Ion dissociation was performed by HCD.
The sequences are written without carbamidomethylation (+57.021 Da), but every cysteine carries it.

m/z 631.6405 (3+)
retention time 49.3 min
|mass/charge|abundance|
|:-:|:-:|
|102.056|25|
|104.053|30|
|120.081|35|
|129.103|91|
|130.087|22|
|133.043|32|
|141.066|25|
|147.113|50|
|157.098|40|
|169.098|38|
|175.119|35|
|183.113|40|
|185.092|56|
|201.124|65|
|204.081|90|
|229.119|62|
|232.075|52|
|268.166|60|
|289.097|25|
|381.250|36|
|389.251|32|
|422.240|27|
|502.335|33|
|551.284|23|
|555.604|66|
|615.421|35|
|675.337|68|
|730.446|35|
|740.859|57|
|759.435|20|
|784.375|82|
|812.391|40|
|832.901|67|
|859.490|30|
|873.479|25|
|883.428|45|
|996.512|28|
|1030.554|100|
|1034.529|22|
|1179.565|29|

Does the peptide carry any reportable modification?
No.

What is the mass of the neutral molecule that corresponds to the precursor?
Take the m/z, subtract 1.00728, multiply what remains by 3, and you get 1891.900 Da.

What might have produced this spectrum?
1) IDPSMGLNEEQKEFQK (99%)

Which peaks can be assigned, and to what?
102.056	imm E
104.053	imm M
120.081	imm F
129.103	y1-H2O
130.087	y1-NH3
147.113	y1
201.124	a2
229.119	b2
422.240	y3
551.284	y4
555.604	y14³⁺
675.337	y11²⁺
740.859	y12²⁺
784.375	y13²⁺
832.901	y14²⁺
1179.565	y9